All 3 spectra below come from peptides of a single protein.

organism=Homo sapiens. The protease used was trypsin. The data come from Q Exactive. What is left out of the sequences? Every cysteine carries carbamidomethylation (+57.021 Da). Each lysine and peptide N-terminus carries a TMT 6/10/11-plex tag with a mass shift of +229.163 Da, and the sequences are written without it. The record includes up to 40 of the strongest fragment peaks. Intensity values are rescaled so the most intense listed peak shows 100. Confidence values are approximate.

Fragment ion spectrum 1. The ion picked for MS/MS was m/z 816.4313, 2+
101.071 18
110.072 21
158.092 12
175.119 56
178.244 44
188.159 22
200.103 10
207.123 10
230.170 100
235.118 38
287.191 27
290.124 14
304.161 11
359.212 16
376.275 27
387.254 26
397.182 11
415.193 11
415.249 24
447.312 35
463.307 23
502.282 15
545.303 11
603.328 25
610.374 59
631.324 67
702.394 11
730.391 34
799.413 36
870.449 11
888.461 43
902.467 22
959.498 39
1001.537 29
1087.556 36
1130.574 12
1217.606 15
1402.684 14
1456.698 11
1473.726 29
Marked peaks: 175.12 y1 | 304.16 y2 | 545.30 y4 | 902.47 y8 | 1001.54 y9 | 1130.57 y10 | 1217.61 y11 | 287.19 b1 | 415.25 b2 | 502.28 b3 | 631.32 b4 | 730.39 b5 | 888.46 b7 | 959.50 b8 | 1087.56 b9 | 158.09 y1-NH3 | 415.19 y3-NH3 | 799.41 b6-H2O | 870.45 b7-H2O | 387.25 a2 | 603.33 a4 | 702.39 a5 | 200.10 internal AQ | 101.07 immonium Q | 230.17 cleaved tag
Candidates:
1) GQSEVSAAQLQER	99%

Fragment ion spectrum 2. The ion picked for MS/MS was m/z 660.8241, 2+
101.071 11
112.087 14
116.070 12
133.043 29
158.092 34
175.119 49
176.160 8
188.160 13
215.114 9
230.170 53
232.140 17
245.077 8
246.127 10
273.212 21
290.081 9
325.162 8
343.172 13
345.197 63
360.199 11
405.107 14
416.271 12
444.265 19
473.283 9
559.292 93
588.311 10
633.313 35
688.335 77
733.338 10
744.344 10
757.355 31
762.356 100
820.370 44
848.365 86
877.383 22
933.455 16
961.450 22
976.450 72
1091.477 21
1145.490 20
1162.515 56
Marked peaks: 175.12 y1 | 232.14 y2 | 360.20 y3 | 473.28 y4 | 633.31 y5 | 762.36 y6 | 877.38 y7 | 976.45 y8 | 345.20 b1 | 444.27 b2 | 559.29 b3 | 688.34 b4 | 848.37 b5 | 961.45 b6 | 158.09 y1-NH3 | 215.11 y2-NH3 | 343.17 y3-NH3 | 744.34 y6-H2O | 416.27 a2 | 820.37 a5 | 933.46 a6 | 245.08 internal DE | 290.08 internal EC | 405.11 internal DEC | 101.07 immonium Q | 112.09 immonium R-NH3 | 133.04 immonium C(cam) | 230.17 cleaved tag
Candidates:
1) DVDECLQGR	99%

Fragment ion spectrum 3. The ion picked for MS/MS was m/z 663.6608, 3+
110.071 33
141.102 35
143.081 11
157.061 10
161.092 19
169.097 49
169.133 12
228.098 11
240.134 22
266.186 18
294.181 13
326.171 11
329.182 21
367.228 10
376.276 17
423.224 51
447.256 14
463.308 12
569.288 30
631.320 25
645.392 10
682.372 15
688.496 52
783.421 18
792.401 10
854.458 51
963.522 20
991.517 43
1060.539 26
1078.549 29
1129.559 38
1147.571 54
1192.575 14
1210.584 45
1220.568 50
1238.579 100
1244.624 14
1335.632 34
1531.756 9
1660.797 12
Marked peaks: 161.09 y2 | 329.18 y4 | 367.23 b1 | 569.29 b3 | 682.37 b4 | 783.42 b5 | 854.46 b6 | 991.52 b7 | 1078.55 b8 | 1238.58 b9 | 1335.63 b10 | 1531.76 b12 | 1660.80 b13 | 143.08 y2-H2O | 1060.54 b8-H2O | 1220.57 b9-H2O | 963.52 a7 | 1210.58 a9 | 141.10 internal PA-CO | 169.10 internal PA | 240.13 internal PAA | 294.18 internal PPV | 326.17 internal PVE | 423.22 internal PPVE | 110.07 immonium H
Candidates:
1) HSDITAHSCPPVEPAAA	99%

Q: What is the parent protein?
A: Growth arrest-specific protein 6 (GAS6, Q14393).

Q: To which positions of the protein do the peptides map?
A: DVDECLQGR (238-246), GQSEVSAAQLQER (595-607), HSDITAHSCPPVEPAAA (662-678).

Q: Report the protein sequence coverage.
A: 6% coverage, from 39 of 678 residues.